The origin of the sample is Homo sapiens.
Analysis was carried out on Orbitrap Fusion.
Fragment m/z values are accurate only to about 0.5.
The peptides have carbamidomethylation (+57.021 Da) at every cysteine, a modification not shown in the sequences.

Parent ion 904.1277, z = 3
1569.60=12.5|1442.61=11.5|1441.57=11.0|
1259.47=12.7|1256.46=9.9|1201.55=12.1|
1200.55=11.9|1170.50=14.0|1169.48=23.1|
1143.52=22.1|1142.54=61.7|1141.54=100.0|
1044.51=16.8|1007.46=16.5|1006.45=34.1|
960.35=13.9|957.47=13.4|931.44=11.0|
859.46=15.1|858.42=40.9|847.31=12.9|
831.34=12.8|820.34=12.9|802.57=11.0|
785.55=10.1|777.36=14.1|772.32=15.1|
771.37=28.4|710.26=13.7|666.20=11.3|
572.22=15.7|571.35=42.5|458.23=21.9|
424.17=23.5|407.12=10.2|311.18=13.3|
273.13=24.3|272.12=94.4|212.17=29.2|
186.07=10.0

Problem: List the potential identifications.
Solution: K[Label:13C(6)15N(2)]YGGPPPDSVYSGQQPSVGTEIFVGK[Label:13C(6)15N(2)]
Match confidence: 0.99

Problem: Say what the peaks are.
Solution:
212.17  y2
311.18  y3
458.23  y4
571.35  y5
858.42  y8
957.47  y9
1044.51  y10
1141.54  y11
771.37  y15²⁺
820.34  b8
1006.45  b10
1169.48  b11
1256.46  b12
1441.57  b14
1569.60  b15
785.55  b15²⁺
1200.55  b23²⁺
272.12  a2
572.22  y5 iso1
859.46  y8 iso1
1007.46  b10 iso1
1142.54  y11 iso1
1170.50  b11 iso1
1442.61  b14 iso1